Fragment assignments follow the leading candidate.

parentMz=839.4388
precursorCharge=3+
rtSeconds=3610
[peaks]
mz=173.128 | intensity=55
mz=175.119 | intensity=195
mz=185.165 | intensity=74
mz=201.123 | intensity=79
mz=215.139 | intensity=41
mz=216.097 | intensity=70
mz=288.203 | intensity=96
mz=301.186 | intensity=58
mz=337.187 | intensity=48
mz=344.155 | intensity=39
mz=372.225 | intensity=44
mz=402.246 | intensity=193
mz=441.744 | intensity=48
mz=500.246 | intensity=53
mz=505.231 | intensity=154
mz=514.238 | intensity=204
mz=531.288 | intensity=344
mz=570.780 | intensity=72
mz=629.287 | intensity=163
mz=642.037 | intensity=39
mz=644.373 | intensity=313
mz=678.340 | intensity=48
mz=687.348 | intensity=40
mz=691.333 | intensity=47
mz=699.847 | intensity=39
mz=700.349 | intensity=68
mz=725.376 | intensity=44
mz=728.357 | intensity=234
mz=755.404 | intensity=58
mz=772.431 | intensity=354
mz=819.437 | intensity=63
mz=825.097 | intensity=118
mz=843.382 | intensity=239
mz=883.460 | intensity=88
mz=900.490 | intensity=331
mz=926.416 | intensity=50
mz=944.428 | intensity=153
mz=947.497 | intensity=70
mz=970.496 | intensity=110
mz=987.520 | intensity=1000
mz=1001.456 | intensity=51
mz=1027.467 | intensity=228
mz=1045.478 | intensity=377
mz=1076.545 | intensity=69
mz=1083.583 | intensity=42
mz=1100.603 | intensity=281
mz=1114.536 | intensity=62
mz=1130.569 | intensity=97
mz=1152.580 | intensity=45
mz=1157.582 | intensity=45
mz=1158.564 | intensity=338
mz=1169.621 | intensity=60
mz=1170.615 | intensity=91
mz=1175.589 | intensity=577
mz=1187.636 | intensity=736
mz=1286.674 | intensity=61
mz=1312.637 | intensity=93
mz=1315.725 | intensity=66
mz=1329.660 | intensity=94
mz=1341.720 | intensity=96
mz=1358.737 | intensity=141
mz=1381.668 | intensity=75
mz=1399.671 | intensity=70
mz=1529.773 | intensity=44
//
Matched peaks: y1 +R at 175.12; y2 +I at 288.20; y3 +N at 402.25; y4 +E at 531.29; y5 +I at 644.37; y6 +Q at 772.43; y7 +Q at 900.49; y8 +S at 987.52; y9 +L at 1100.60; y10 +S at 1187.64; y11 +K(+43.01) at 1358.74; b4 at 500.25; b5 +E at 629.29; b6 +V at 728.36; b7 +D at 843.38; b8 +T at 944.43; b9 +T at 1045.48; b10 +L at 1158.56; b11 +K(+43.01) at 1329.66; b13 +SL at 1529.77; y6-NH3 at 755.40; y7-NH3 at 883.46; y7-H2O++ at 441.74; y8-NH3 at 970.50; y9-NH3 at 1083.58; y10-H2O at 1169.62; y10-NH3 at 1170.62; y11-NH3 at 1341.72; b8-H2O at 926.42; b9-H2O at 1027.47; b9-H2O++ at 514.24; b10-H2O++ at 570.78; b11-NH3 at 1312.64; b12-NH3 at 1399.67; b12-H2O++ at 699.85; a10 at 1130.57; internal SL-CO at 173.13; internal SL at 201.12; internal TL at 215.14; internal SQ at 216.10; internal SQQ at 344.16; internal LK(+43.01)S at 372.23
Call: DRDLEVDTTLK(+43.01)SLSQQIENIR, probability 0.90
Theoretical neutral mass: 2515.2878 Da; Error: +2.7 ppm; Explained intensity: 80%; Bonds covered: 17 of 20; Observed mass: 2515.295 Da

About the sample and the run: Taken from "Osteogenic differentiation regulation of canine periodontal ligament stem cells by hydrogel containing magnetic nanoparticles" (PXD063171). The analysed material came from Canis lupus lupus. The sample: material: periodontal ligament stem cells. Digestion of the proteins employed trypsin. Acquisition instrument: Q Exactive.